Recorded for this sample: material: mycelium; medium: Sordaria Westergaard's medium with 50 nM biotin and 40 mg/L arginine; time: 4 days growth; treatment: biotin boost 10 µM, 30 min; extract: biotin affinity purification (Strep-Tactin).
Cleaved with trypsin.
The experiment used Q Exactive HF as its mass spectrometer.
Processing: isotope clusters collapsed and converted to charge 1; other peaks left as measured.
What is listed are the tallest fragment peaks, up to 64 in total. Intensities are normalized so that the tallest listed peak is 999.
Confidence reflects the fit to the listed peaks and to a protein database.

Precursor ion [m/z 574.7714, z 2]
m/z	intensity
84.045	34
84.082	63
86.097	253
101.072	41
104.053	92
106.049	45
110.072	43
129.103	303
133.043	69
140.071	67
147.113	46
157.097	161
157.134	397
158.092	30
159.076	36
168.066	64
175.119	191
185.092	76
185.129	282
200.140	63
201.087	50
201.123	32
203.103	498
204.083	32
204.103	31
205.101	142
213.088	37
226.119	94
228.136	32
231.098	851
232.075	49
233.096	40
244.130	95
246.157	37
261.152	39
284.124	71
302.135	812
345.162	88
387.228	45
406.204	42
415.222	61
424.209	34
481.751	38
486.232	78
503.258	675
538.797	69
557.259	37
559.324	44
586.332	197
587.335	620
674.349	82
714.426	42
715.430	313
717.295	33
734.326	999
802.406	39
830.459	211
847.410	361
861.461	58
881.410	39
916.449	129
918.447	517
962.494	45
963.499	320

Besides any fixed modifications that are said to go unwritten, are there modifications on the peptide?
Yes, it carries carbamidomethylation on C5.

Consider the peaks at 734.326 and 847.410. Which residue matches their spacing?
Taking the difference yields 113.084, in agreement with leucine or isoleucine (L/I), residue mass 113.084.

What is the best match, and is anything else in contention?
  TEALC(cam)APSGSR 0.99

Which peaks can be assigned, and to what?
84.045 (Imm-E-H2O), 86.097 (Imm-L/I), 133.043 (Imm-C(cam)), 157.097 (internal-PS-CO), 157.134 (internal-AL-CO), 158.092 (y1-NH3), 175.119 (y1), 185.092 (internal-PS), 185.129 (internal-AL), 201.087 (internal-EA), 203.103 (a2), 213.088 (b2-H2O), 231.098 (b2), 232.075 (internal-C(cam)A), 284.124 (b3-H2O), 302.135 (b3), 345.162 (internal-ALC(cam)), 406.204 (y4), 415.222 (b4), 424.209 (y8^2), 486.232 (y5-NH3), 503.258 (y5), 717.295 (y7-NH3), 734.326 (y7), 847.410 (y8), 918.447 (y9)

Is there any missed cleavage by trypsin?
None were missed.

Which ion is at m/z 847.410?
m/z 847.410 corresponds to y8, i.e. the last 8 residues (LCAPSGSR), charge 1+.